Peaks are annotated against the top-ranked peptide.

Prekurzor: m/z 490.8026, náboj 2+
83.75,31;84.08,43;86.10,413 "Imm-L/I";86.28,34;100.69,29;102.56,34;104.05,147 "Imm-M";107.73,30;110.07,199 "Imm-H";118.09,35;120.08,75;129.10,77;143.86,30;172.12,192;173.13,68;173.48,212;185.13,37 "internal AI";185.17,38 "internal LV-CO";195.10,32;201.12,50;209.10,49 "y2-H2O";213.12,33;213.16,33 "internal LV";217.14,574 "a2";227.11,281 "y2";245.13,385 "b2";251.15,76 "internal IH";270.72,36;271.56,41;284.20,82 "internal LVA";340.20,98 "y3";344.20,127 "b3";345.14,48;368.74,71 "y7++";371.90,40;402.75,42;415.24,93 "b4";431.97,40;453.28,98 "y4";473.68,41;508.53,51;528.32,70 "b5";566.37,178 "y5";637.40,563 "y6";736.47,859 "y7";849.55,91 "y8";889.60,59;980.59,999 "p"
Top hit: MLVAIIIHA, 99%
Error: +1.8 ppm
Explained intensity: 80%
Backbone bonds with an ion: 7 of 8
Neutral mass: 979.591 Da
Residues the ladder does not order: H8-A9

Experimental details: organism=Homo sapiens. Recorded for this sample: run type: fraction series; strain: SK-N-MC expressing HLA-A*02:01; material: cells; health: Ewing sarcoma; treatment: untreated; extract: HLA class I peptides (bb7.2 immunoprecipitation); fraction: 9. Which protease was used? None; the peptides were measured undigested. The instrument in this experiment was Orbitrap Fusion.